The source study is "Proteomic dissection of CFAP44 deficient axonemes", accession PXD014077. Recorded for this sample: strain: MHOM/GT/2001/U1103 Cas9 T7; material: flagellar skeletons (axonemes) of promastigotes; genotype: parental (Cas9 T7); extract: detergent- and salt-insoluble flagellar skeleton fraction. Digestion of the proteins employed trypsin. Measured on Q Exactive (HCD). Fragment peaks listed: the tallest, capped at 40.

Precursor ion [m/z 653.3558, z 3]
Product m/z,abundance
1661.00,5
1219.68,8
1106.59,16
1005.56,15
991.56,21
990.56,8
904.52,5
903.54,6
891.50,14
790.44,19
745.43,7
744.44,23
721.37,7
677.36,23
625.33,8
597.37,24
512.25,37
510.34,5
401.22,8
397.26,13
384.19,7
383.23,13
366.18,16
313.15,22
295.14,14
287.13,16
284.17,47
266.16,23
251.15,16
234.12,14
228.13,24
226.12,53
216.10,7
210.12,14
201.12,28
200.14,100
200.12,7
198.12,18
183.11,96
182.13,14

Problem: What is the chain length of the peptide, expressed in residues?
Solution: The peptide is 17 residues long.

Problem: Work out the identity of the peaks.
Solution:
y2 284.17
y3 397.26
y4 510.34
y5 597.37
y6 744.44
y7 891.50
y8 1005.56
y9 1106.59
y10 1219.68
b2 228.13
y2-H2O 266.16
b2-H2O 210.12
b7-H2O 721.37
a2 200.14
int(QSA) 287.13
int(PQS-H2O) 295.14
int(PQS) 313.15
int(PQSA) 384.19
int(PQSAQ) 512.25
int(PQSAQL) 625.33

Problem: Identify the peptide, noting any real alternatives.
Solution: QVPQSAQLTNFFSLLHK
Chance of being right: 99%

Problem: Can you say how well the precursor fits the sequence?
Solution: Compared with the calculated m/z (653.3547), the error amounts to +1.7 ppm.

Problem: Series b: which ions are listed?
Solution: b2.

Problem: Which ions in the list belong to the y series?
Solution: y2, y3, y4, y5, y6, y7, y8, y9 and y10.